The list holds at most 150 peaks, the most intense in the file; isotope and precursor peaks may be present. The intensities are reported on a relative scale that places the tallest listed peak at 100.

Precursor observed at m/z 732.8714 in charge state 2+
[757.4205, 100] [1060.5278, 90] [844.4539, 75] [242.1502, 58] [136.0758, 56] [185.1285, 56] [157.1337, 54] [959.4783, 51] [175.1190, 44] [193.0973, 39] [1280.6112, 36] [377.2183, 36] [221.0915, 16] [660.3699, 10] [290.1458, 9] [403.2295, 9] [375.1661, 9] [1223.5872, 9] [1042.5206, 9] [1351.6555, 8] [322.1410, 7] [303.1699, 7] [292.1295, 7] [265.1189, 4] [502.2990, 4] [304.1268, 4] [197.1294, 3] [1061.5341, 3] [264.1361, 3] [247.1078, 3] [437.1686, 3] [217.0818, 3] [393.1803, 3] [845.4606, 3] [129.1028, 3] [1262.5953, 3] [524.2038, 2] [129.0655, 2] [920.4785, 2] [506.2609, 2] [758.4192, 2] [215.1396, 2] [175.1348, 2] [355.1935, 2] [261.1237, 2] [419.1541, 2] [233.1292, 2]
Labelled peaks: 175.1190 -> y1 | 290.1458 -> y2 | 403.2295 -> y3 | 502.2990 -> y4 | 660.3699 -> y6 | 757.4205 -> y7 | 844.4539 -> y8 | 959.4783 -> y9 | 1060.5278 -> y10 | 1223.5872 -> y11 | 1280.6112 -> y12 | 1351.6555 -> y13 | 185.1285 -> b2 | 242.1502 -> b3 | 506.2609 -> b5 | 1042.5206 -> y10-H2O | 1262.5953 -> y12-H2O | 157.1337 -> a2 | 129.0655 -> internal AG | 193.0973 -> internal GY-CO | 217.0818 -> internal TD | 221.0915 -> internal GY | 247.1078 -> internal YT-H2O | 265.1189 -> internal YT | 292.1295 -> internal AGY | 304.1268 -> internal GYT-H2O | 322.1410 -> internal GYT | 393.1803 -> internal AGYT | 437.1686 -> internal GYTD | 136.0758 -> imm Y | 758.4192 -> y7 iso1 | 845.4606 -> y8 iso1 | 1061.5341 -> y10 iso1
Match: LAGYTDSPGTVLDR (prob. 0.99)
Molecular formula: C63H101N17O23
Cleavages seen: 12 of 13
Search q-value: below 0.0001
Measured neutral mass: 1463.728 Da

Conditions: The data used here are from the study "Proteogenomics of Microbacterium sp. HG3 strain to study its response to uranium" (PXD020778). The sample originates from Microbacterium sp. Sample details: strain: HG3. Digestion was done with trypsin. The measurements were made on Q Exactive HF.